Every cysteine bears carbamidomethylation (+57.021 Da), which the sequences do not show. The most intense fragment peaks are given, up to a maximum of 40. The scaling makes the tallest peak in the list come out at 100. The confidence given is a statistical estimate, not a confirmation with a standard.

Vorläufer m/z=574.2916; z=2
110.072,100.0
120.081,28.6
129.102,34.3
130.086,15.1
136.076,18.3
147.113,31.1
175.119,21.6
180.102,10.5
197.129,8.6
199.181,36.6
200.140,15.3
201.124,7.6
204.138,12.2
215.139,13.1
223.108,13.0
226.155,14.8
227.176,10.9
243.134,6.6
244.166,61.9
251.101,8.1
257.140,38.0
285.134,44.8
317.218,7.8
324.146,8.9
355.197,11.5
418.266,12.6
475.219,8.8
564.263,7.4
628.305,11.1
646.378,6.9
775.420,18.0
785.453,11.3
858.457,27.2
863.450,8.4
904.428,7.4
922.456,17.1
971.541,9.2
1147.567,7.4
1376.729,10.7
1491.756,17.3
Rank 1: HFTIEFEPK (0.99)
Modified residues: none
Elemental formula: C55H78N12O15
Calculated mass: 1146.5710 Da
Precursor mass error: -2.0 ppm
Cleavages seen: 4 of 8
Order not fixed by the main ion series: H1-F2, T3-E5, F6-E7
Fragment ions: 110.072 [immonium H], 120.081 [immonium F], 129.102 [y(1)-H2O], 130.086 [y(1)-NH3], 147.113 [y(1)], 197.129 [internal TI-H2O], 215.139 [internal TI], 226.155 [y(2)-H2O], 243.134 [internal IE], 244.166 [y(2)], 257.140 [a(2)], 285.134 [b(2)], 355.197 [y(3)-H2O], 628.305 [b(5)], 863.450 [y(7)], 904.428 [b(7)]

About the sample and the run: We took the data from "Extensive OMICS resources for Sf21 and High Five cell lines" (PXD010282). Species in the dataset: Spodoptera frugiperda and Trichoplusia ni. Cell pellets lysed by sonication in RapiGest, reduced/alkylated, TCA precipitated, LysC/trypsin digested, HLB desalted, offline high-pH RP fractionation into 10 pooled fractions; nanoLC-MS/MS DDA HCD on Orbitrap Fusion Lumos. The digestion used trypsin. These are deconvoluted peaks, so an ion of higher charge, the precursor included, can appear at its 1+ m/z.